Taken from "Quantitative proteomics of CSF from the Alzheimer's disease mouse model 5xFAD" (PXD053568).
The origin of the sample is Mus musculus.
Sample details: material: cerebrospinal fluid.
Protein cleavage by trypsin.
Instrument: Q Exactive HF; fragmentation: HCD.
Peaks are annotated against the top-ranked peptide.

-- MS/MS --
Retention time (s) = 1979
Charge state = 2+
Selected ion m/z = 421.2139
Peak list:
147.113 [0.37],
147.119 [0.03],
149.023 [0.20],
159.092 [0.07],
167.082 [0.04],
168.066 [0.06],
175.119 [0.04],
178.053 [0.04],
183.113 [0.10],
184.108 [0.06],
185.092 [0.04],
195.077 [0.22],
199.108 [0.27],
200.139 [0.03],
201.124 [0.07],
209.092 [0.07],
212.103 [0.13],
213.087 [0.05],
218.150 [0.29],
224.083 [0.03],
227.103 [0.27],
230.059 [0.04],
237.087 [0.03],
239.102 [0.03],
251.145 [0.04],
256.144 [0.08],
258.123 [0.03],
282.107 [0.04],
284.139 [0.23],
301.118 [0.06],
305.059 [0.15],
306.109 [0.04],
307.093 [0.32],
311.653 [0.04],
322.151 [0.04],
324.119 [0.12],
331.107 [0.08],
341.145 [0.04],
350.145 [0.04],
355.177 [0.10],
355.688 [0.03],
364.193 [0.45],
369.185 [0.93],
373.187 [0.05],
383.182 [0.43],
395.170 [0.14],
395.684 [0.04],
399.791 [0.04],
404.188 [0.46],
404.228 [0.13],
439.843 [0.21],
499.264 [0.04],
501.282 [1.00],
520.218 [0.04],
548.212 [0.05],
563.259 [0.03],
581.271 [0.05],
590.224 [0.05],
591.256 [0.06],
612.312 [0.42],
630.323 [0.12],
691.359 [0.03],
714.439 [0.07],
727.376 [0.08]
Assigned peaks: 147.113 y1 +K, 218.150 y2 +A, 404.228 y3 +W, 501.282 y4 +P, 251.145 y4++, 630.323 y5 +E, 727.376 y6 +P, 364.193 y6++, 212.103 b2 +NP, 341.145 b3 +E, 200.139 y2-H2O, 201.124 y2-NH3, 612.312 y5-H2O, 195.077 b2-NH3, 324.119 b3-NH3, 184.108 a2, 199.108 internal-PE-CO, 209.092 internal-PE-H2O, 227.103 internal-PE, 256.144 internal-PW-CO, 258.123 internal-WA, 284.139 internal-PW, 355.177 internal-PWA, 581.271 internal-PEPWA, 159.092 immonium W
Leading candidate: NPEPWAK 99%
Chemical formula: C39H56N10O11; Precursor error: +0.3 ppm; Matched intensity: 53%; Backbone bonds with an ion: 6 of 6; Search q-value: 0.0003; Protein match: Inhibitor of carbonic anhydrase (Inhca, Q9DBD0); Protein positions: 568-574; Organism: Mus musculus